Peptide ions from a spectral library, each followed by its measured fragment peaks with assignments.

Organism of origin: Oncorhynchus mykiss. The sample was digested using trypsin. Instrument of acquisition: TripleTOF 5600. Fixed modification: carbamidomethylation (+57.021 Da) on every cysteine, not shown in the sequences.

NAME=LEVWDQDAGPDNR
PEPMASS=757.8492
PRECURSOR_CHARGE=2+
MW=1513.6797
#Peak m/z	Relative intensity (%)	Ion
212.099	17
215.141	28	a2
221.094	33
226.112	11
229.112	11
235.138	11
243.133	100	b2
275.211	11
281.049	34
289.160	85	y2
326.972	11
341.018	22
342.215	56
401.180	21	internal-VWD
413.171	11
421.218	17
484.213	17	y4-NH3
501.256	17
510.175	11
522.310	17
558.266	51	y5
612.275	22	y6-NH3
629.280	28
629.338	22
744.319	40	y7
744.364	18
748.809	11
839.303	22
840.285	17
855.381	34
871.453	11
872.394	79	y8
942.482	11
987.406	96	y9
988.434	28
995.399	39
1108.553	11
1123.446	11
1135.600	11
1136.514	11
1136.583	11
1166.492	11
1173.448	42
1173.536	34
1226.559	11
1252.521	11
1272.533	6	y11
1272.615	11
1273.570	17
1273.635	11
1291.690	18
1292.626	17
1391.709	11
1487.724	6
Match probability: 99%

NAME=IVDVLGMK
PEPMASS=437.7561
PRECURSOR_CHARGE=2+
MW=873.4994
#Peak m/z	Relative intensity (%)	Ion
213.161	8	b2
215.112	3
270.183	1	internal-VLG
278.149	3	y2
287.851	3
300.134	1
328.191	4	b3
335.177	10	y3
385.207	6	internal-DVLG
414.257	1
448.256	8	y4
540.331	2	b5
547.332	8	y5
612.391	1
631.335	1
644.346	1	y6-H2O
651.305	1
654.347	1
661.356	2
662.349	100	y6
674.365	1
675.344	4
761.426	33	y7
Match probability: 99%